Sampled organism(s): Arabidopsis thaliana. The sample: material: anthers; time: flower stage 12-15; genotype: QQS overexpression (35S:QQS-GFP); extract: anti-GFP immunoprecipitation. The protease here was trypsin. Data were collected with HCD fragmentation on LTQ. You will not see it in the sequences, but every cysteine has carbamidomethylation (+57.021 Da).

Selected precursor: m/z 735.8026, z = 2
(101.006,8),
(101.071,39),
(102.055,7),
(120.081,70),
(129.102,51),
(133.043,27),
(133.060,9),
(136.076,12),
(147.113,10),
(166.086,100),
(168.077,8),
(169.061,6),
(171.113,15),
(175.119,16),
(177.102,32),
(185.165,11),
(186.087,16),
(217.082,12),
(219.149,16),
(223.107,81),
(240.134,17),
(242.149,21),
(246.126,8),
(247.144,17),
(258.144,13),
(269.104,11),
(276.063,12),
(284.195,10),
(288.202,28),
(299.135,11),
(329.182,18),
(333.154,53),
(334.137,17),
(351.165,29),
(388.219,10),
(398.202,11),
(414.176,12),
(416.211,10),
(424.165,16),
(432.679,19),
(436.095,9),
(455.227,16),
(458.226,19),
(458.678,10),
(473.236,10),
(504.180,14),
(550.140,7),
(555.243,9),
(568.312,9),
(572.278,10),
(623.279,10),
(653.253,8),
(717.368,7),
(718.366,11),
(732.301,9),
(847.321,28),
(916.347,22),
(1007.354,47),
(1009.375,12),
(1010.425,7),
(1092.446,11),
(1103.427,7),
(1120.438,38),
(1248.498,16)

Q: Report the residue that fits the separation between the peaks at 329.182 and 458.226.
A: Measured gap 129.044 versus residue mass 129.043: a match to glutamate (E).

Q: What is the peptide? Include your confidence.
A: KEAENCDCLQGF
Estimated confidence: 0.99

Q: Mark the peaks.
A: 166.086 [y1], 223.107 [y2], 351.165 [y3], 258.144 [b2], 329.182 [b3], 458.226 [b4], 732.301 [b6], 847.321 [b7], 424.165 [b7^2+], 1007.354 [b8], 504.180 [b8^2+], 1120.438 [b9], 1248.498 [b10], 333.154 [y3-H2O], 334.137 [y3-NH3], 240.134 [b2-H2O], 555.243 [b5-NH3], 1092.446 [a9], 186.087 [int(QG)], 242.149 [int(LQ)], 276.063 [int(CD)], 436.095 [int(CDC)], 550.140 [int(NCDC)], 101.071 [imm(Q)], 102.055 [imm(E)], 120.081 [imm(F)], 133.043 [imm(C(cam))]

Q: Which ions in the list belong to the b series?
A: b2, b3, b4, b6, b7, b8, b9 and b10.

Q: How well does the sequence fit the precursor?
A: Calc. m/z 735.8030, error -0.6 ppm.